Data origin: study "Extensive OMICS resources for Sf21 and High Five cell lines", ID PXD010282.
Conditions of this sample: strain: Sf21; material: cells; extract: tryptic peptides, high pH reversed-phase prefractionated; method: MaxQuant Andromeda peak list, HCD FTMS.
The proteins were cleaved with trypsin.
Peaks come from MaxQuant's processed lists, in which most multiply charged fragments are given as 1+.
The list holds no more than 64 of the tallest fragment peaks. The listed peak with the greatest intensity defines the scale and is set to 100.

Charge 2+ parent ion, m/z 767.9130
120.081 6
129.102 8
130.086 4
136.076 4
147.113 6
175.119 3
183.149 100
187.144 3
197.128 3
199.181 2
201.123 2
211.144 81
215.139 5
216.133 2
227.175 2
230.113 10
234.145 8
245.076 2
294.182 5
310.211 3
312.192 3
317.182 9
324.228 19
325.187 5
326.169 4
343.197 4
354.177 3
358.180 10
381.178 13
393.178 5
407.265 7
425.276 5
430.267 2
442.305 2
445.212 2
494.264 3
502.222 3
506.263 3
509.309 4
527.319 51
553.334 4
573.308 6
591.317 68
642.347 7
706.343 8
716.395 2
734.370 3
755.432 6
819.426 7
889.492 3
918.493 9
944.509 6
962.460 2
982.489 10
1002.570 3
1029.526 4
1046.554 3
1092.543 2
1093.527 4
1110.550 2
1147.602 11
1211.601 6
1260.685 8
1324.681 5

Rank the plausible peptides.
{"PILTQYLDPLM[+15.9949]SK": "near certain"}

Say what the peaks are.
* 147.11 = y1 +K
* 234.15 = y2 +S
* 381.18 = y3 +M[+15.9949]
* 494.26 = y4 +L
* 591.32 = y5 +P
* 706.34 = y6 +D
* 819.43 = y7 +L
* 982.49 = y8 +Y
* 1110.55 = y9 +Q
* 1211.60 = y10 +T
* 1324.68 = y11 +L
* 211.14 = b2 +PI
* 324.23 = b3 +L
* 425.28 = b4 +T
* 553.33 = b5 +Q
* 716.40 = b6 +Y
* 944.51 = b8 +LD
* 129.10 = y1-H2O
* 130.09 = y1-NH3
* 216.13 = y2-H2O
* 317.18 = y3-CH4SO
* 430.27 = y4-CH4SO
* 527.32 = y5-CH4SO
* 573.31 = y5-H2O
* 642.35 = y6-CH4SO
* 755.43 = y7-CH4SO
* 918.49 = y8-CH4SO
* 1046.55 = y9-CH4SO
* 1092.54 = y9-H2O
* 1093.53 = y9-NH3
* 1147.60 = y10-CH4SO
* 1260.69 = y11-CH4SO
* 407.27 = b4-H2O
* 183.15 = a2
* 187.14 = int. LT-CO
* 197.13 = int. LT-H2O
* 199.18 = int. IL-CO
* 215.14 = int. LT
* 227.18 = int. IL
* 230.11 = int. TQ
* 325.19 = int. LTQ-H2O
* 326.17 = int. LDP
* 343.20 = int. LTQ
* 358.18 = int. PLM[+15.9949]
* 393.18 = int. TQY
* 445.21 = int. PLM[+15.9949]S
* 506.26 = int. LTQY
* 136.08 = Y immonium

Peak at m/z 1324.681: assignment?
The m/z 1324.681 peak is y11, meaning the last 11 residues (LTQYLDPLMSK), charge 1+.

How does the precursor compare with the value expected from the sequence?
The calculated value is m/z 767.9129, and the resulting error is +0.1 ppm.